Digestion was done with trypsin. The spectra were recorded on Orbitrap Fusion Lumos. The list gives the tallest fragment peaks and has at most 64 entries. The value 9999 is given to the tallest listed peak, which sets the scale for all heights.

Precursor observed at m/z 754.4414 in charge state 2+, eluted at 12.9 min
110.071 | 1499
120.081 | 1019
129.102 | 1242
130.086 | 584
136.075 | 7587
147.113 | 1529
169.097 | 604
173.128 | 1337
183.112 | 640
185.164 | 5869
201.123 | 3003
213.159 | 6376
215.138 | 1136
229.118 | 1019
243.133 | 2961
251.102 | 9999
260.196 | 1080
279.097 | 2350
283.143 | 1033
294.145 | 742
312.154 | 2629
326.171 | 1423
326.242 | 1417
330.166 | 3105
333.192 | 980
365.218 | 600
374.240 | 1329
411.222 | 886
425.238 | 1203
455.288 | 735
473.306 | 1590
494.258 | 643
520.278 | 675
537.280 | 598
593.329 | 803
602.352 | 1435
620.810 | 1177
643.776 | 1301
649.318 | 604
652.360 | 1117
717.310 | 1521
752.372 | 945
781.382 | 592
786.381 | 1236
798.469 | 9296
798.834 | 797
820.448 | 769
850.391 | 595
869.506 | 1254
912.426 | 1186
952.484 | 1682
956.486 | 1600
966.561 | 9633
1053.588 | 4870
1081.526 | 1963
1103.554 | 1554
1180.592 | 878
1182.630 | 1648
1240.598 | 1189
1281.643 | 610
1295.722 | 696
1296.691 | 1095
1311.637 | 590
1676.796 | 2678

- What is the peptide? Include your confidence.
  LVLESPAPVEVNLK (very high)

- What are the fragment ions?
  129.10,y1-H2O
130.09,y1-NH3
147.11,y1
185.16,a2
213.16,b2
260.20,y2
312.15,internal LES-H2O
326.17,internal PVE
326.24,b3
330.17,internal LES
365.22,internal PAPV
374.24,y3
425.24,internal PVEV
455.29,b4
473.31,y4
494.26,internal PAPVE
593.33,internal PAPVEV
602.35,y5
652.36,internal PVEVNL
798.47,y7
869.51,y8
966.56,y9
1053.59,y10
1182.63,y11
1295.72,y12

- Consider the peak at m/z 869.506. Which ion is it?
  m/z 869.506 is y8: the last 8 residues (APVEVNLK), charge 1+.

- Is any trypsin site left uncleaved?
  Zero.

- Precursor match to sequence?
  The error is +1.7 ppm relative to the theoretical m/z of 754.4401.